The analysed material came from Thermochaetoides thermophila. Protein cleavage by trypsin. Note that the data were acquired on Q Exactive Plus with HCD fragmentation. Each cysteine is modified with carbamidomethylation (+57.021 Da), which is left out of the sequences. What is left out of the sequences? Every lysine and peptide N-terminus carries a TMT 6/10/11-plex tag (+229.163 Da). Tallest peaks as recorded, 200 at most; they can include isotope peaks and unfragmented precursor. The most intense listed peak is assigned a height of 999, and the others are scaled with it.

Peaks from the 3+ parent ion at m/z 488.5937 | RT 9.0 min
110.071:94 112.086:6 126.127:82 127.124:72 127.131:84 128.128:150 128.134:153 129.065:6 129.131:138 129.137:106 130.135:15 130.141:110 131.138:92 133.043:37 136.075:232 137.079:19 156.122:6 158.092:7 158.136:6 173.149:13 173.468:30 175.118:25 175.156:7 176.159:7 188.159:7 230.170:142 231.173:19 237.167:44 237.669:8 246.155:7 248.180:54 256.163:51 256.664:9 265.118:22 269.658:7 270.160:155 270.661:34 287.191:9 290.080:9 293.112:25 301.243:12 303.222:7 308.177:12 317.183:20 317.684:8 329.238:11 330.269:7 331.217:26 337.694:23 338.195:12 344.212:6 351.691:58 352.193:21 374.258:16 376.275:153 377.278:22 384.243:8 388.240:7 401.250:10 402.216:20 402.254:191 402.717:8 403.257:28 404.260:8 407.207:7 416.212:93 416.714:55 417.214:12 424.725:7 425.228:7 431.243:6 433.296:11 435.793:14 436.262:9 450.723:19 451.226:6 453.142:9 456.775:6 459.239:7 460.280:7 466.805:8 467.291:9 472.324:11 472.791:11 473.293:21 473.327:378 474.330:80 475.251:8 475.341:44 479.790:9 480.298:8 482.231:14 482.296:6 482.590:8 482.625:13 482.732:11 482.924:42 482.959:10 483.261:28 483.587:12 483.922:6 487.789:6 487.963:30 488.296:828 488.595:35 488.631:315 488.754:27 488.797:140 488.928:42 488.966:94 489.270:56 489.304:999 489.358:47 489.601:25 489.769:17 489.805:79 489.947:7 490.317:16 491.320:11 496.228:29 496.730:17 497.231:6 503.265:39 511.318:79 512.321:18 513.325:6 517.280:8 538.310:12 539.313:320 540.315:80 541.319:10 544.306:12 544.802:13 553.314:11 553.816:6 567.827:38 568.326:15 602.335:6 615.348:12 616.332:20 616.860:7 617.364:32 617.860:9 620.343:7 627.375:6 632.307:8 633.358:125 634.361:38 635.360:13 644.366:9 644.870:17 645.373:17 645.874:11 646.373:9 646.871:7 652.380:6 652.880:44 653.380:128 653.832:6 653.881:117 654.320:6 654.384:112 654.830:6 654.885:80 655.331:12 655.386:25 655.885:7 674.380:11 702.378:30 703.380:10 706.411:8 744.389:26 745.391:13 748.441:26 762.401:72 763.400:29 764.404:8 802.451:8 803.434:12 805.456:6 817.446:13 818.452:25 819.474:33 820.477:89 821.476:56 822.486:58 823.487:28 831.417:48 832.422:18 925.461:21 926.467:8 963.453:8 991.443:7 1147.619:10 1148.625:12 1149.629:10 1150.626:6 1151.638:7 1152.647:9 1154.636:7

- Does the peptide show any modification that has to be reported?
  No, none to report.

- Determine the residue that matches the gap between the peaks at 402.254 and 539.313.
  The spacing of 137.059 matches histidine (H), whose residue mass is 137.059.

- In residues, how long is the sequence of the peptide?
  Residues: 8.

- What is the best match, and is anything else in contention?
  1. TAHYECPK, very high

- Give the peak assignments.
  - y(1), 376.28
- y(2), 473.33
- y(2)^2, 237.17
- y(3), 633.36
- y(3)^2, 317.18
- y(4), 762.40
- y(5), 925.46
- b(1), 331.22
- b(2), 402.25
- b(3), 539.31
- b(3)^2, 270.16
- b(4), 702.38
- b(4)^2, 351.69
- b(5), 831.42
- b(5)^2, 416.21
- b(6), 991.44
- b(6)^2, 496.23
- y(3)-18, 615.35
- y(3)-17, 616.33
- y(4)-18, 744.39
- b(2)-18, 384.24
- b(5)-18^2, 407.21
- a(1), 303.22
- a(2), 374.26
- a(3), 511.32
- a(4), 674.38
- a(6), 963.45
- precursor-18^3, 482.59
- precursor^3, 488.60
- internal-YE-28, 265.12
- internal-EC, 290.08
- internal-YE, 293.11
- internal-YEC, 453.14
- imm H, 110.07
- imm C(cam), 133.04
- imm Y, 136.08
- whole tag, 230.17
- reporter ion, 126.13
- reporter ion, 127.12
- reporter ion, 127.13
- reporter ion, 128.13
- reporter ion, 128.13
- reporter ion, 129.13
- reporter ion, 129.14
- reporter ion, 130.14
- reporter ion, 130.14
- reporter ion, 131.14
- imm Y 13C, 137.08
- whole tag 13C, 231.17
- y(2)^2 13C, 237.67
- b(3)^2 13C, 270.66
- y(3)^2 13C, 317.68
- b(4)^2 13C, 352.19
- y(1) 13C, 377.28
- b(2) 13C, 403.26
- b(2) 13C2, 404.26
- b(5)^2 13C, 416.71
- b(5)^2 13C2, 417.21
- y(2) 13C, 474.33
- b(6)^2 13C, 496.73
- b(6)^2 13C2, 497.23
- a(3) 13C, 512.32
- a(3) 13C2, 513.33
- b(3) 13C, 540.32
- b(3) 13C2, 541.32
- y(3) 13C, 634.36
- y(3) 13C2, 635.36
- b(4) 13C, 703.38
- y(4)-18 13C, 745.39
- y(4) 13C, 763.40
- y(4) 13C2, 764.40
- b(5) 13C, 832.42
- y(5) 13C, 926.47

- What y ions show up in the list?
  y1, y2, y3, y4 and y5.

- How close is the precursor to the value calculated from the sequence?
  The m/z calculates to 488.5954, so the error is -3.5 ppm.